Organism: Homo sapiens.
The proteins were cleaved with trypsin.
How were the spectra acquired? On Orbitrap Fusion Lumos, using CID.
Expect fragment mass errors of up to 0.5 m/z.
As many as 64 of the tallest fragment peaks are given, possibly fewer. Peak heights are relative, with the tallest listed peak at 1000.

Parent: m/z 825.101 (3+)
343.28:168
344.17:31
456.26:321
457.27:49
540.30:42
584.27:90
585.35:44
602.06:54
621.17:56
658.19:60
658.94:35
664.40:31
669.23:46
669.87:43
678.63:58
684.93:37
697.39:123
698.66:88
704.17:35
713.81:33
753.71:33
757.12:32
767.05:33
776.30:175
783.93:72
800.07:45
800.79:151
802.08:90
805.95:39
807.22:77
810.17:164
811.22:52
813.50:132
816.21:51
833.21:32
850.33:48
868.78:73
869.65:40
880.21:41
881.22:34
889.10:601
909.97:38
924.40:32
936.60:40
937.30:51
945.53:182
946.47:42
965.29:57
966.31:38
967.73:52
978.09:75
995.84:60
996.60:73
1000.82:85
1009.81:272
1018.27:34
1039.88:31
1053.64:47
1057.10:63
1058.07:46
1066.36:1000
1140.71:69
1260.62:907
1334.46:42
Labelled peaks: 343.28 [y(3)] | 456.26 [y(4)] | 457.27 [y(4) isotope] | 584.27 [y(5)] | 585.35 [y(5) isotope] | 621.17 [b(3)] | 697.39 [y(6)] | 850.33 [b(5)] | 889.10 [b(14)^2+] | 924.40 [y(8)] | 945.53 [b(15)^2+] | 965.29 [b(6)] | 966.31 [b(6) isotope] | 1009.81 [b(16)^2+] | 1066.36 [b(17)^2+] | 1140.71 [y(10)]
Ranking:
1) (tmt)-T(ph)PLTQDPASITDNLLQLPAR - moderate
2) (tmt)-TPLTQDPAS(ph)ITDNLLQLPAR - very low
3) (tmt)-TPLTQDPASIT(ph)DNLLQLPAR - very low
4) (tmt)-TPLT(ph)QDPASITDNLLQLPAR - very low
Measured neutral mass: 2472.281 Da